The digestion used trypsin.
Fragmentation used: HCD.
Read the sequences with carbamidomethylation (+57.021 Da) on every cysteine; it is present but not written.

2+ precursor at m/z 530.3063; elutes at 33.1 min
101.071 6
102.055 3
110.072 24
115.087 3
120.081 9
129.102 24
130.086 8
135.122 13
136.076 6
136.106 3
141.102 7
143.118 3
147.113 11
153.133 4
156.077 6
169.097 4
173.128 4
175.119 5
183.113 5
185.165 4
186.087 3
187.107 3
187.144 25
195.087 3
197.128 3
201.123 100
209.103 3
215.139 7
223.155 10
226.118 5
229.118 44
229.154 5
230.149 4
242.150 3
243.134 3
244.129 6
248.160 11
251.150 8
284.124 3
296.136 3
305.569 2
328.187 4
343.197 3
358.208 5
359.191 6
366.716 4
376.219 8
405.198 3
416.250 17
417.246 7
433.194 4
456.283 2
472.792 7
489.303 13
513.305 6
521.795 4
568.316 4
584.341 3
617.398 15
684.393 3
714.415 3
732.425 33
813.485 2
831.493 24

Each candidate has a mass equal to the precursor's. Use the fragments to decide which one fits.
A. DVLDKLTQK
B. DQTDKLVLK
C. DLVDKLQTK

C - DLVDKLQTK.

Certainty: firm, 99%
Peak assignments:
147.113	y1
248.160	y2
376.219	y3
489.303	y4
617.398	y5
732.425	y6
366.716	y6^2+
831.493	y7
416.250	y7^2+
472.792	y8^2+
229.118	b2
328.187	b3
684.393	b6
129.102	y1-H2O
130.086	y1-NH3
230.149	y2-H2O
358.208	y3-H2O
359.191	y3-NH3
714.415	y6-H2O
813.485	y7-H2O
201.123	a2
521.795	p-NH3^2+
242.150	LQ internal
244.129	DK internal
343.197	VDK internal
456.283	LVDK internal
101.071	immonium Q